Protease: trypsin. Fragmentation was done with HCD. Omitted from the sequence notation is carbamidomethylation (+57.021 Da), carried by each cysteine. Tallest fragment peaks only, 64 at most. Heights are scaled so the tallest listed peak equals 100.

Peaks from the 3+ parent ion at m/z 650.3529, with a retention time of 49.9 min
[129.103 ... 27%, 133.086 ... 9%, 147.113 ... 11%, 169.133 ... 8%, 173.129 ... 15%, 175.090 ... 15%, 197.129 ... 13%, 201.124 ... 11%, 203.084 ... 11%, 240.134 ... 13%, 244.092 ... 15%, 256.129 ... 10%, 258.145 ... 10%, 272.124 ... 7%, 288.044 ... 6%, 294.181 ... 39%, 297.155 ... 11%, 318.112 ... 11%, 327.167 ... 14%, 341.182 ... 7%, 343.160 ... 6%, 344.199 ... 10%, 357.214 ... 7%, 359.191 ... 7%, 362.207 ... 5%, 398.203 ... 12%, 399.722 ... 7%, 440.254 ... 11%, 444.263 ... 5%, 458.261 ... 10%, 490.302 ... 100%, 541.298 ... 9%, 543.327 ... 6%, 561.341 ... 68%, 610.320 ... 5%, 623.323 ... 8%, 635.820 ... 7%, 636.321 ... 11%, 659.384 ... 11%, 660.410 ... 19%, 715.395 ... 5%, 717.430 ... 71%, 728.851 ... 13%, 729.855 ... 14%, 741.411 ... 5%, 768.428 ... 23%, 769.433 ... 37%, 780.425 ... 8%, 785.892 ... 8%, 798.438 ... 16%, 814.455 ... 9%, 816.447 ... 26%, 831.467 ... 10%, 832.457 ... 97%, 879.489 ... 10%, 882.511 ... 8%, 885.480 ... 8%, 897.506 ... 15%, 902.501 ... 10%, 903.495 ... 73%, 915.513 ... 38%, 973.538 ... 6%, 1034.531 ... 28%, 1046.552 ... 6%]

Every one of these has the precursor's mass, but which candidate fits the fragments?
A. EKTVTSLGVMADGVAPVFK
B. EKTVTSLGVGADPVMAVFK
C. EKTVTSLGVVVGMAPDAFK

A, namely EKTVTSLGVMADGVAPVFK. Matched b and y ions per candidate: 16 for A, 9 for B and 8 for C.

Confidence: 99%
Peak identities: 147.113 is y1, 294.181 is y2, 197.129 is y3 2+, 490.302 is y4, 561.341 is y5, 660.410 is y6, 717.430 is y7, 832.457 is y8, 903.495 is y9, 1034.531 is y10, 258.145 is b2, 359.191 is b3, 458.261 is b4, 816.447 is b8, 915.513 is b9, 1046.552 is b10, 129.103 is y1-H2O, 885.480 is y9-H2O, 240.134 is b2-H2O, 341.182 is b3-H2O, 440.254 is b4-H2O, 541.298 is b5-H2O, 741.411 is b7-H2O, 798.438 is b8-H2O, 399.722 is b8-H2O 2+, 897.506 is b9-H2O, 636.321 is b13-H2O 2+, 173.129 is internal TV-CO, 175.090 is internal MA-CO, 201.124 is internal TV, 203.084 is internal MA, 244.092 is internal ADG, 272.124 is internal DGV, 318.112 is internal MAD, 343.160 is internal ADGV, 344.199 is internal PVF, 357.214 is internal SLGV